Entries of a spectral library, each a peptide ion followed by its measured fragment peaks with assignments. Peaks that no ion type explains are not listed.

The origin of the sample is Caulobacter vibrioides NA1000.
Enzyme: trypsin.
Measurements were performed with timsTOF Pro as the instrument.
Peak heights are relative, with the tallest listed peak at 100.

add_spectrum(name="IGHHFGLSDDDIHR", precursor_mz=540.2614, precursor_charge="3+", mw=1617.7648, moz=[312.1736, 381.7032, 425.2218, 425.2610, 483.5597, 592.3025, 631.3093, 649.3211, 655.3158, 753.3408, 770.3448, 839.3703, 857.3762, 964.4569, 970.4587, 1027.4835, 1311.6189, 1618.7686], rel_int=[14, 37, 18, 35, 14, 21, 10, 39, 22, 28, 49, 16, 94, 18, 10, 13, 60, 100], assignment=["y2", "b7++", "b8++", "y3", "y12+++", "b5", "b6-H2O", "b6", "y5", "y13++", "y6", "y7-H2O", "y7", "b9", "y8", "y9", "y11", "prec"])
How sure: 99%

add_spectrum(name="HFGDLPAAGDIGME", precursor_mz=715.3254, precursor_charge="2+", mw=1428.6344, moz=[279.1015, 336.1184, 412.1812, 417.1777, 449.2021, 457.1863, 567.2720, 570.2673, 621.2586, 667.3182, 692.2967, 738.3548, 809.3912, 860.3832, 866.4117, 981.4426, 1066.5271, 1094.5283, 1133.5308, 1151.5480, 1282.5691], rel_int=[15, 21, 21, 6, 23, 10, 6, 70, 10, 13, 11, 71, 38, 27, 18, 100, 17, 13, 9, 91, 13], assignment=["y2", "y3", "int PAAGD", "int DIGM", "y4", "b4", "b12-H2O++", "b5", "y6", "b6", "y7", "b7", "b8", "y9", "b9", "b10", "a11", "b11", "b12-H2O", "b12", "b13"])
How sure: 99%